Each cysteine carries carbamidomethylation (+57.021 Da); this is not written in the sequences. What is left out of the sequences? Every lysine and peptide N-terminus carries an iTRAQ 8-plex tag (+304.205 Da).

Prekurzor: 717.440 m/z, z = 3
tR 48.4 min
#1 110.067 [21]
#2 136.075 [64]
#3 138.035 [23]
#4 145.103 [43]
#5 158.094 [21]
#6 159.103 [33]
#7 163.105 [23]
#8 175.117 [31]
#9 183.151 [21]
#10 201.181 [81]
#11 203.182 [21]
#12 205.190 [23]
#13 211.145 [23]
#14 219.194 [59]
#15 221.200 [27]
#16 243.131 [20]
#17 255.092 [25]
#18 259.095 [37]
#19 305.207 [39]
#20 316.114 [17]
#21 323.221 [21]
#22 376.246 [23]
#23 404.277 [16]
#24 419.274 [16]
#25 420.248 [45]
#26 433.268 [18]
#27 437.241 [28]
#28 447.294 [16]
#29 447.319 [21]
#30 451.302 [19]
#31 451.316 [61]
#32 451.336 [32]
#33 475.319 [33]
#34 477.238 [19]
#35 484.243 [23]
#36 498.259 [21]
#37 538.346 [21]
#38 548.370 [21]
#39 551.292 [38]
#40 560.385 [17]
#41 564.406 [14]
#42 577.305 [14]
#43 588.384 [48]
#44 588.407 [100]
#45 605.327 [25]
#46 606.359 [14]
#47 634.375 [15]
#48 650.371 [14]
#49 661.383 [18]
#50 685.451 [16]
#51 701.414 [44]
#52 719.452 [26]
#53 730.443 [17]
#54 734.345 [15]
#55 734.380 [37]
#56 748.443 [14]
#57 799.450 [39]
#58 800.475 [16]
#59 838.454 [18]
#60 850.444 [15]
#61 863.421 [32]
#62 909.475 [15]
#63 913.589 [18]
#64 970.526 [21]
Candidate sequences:
  GLLPPLENVIVYSK [very strong]
Mods: only the fixed ones | Bonds covered: 7 of 13 | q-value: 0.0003 | Precursor neutral mass: 2149.298 Da
Matched peaks:
451.316	y1
538.346	y2
701.414	y3
800.475	y4
475.319	b2
588.407	b3
685.451	b4
447.319	a2
136.075	immonium Y

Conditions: Taxon: Arachis hypogaea. Sample details: run type: fraction series; material: shell; extract: high-pH reversed-phase peptide fraction; itraq channels: mixed treatment conditions. For digestion, trypsin was used. What were the spectra measured on? TripleTOF 5600.